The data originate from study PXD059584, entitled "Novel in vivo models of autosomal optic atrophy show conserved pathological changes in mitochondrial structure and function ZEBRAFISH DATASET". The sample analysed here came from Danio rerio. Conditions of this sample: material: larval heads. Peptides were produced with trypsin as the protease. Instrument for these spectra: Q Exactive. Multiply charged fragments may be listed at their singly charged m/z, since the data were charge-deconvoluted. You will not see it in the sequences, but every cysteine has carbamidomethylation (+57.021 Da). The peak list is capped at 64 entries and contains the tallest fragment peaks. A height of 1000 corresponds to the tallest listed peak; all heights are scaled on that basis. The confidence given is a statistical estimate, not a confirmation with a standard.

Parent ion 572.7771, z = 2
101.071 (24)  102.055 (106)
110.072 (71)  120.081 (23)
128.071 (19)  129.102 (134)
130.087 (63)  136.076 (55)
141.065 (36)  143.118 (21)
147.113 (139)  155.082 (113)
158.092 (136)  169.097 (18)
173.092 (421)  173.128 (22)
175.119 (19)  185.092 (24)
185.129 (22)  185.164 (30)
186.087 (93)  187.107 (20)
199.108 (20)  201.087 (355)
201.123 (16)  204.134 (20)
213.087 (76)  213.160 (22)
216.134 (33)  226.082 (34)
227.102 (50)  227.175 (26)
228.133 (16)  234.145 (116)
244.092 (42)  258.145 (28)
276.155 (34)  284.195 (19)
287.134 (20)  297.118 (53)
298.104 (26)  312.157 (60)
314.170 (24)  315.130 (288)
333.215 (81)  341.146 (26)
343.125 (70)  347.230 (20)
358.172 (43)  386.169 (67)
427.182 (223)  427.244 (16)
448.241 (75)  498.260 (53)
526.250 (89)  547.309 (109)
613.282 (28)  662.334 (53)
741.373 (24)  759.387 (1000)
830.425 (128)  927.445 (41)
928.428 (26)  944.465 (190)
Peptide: AENAPDVDVSK 99%
Molecular formula: C47H77N13O20 | Monoisotopic mass: 1143.5408 Da | Error: -1.0 ppm | Explained intensity: 83% | Cleavages seen: 9 of 10 | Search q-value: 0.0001 | Source protein: Glycine--tRNA ligase (gars1, A0AB13A8A7) | Taxon: Danio rerio | Stretches of unproven order: A1-E2
Fragment matches:
759.39 → y7
173.09 → a2
201.09 → b2
315.13 → b3
427.18 → int PDVD
944.47 → y9
147.11 → y1
158.09 → int NA-CO
129.10 → y1-H2O
830.43 → y8
234.15 → y2
547.31 → y5
102.06 → immonium E
186.09 → int NA
526.25 → int PDVDV
333.22 → y3
213.09 → int PD
448.24 → y4
386.17 → b4
130.09 → y1-NH3
312.16 → int PDV
662.33 → y6
297.12 → b3-H2O
358.17 → a4
244.09 → int EN
927.45 → y9-NH3
226.08 → int EN-H2O
216.13 → y2-H2O
613.28 → int PDVDVS
298.10 → b3-NH3
741.37 → y7-H2O
314.17 → int VDV
185.09 → int PD-CO
287.13 → a3
187.11 → int VS
169.10 → int AP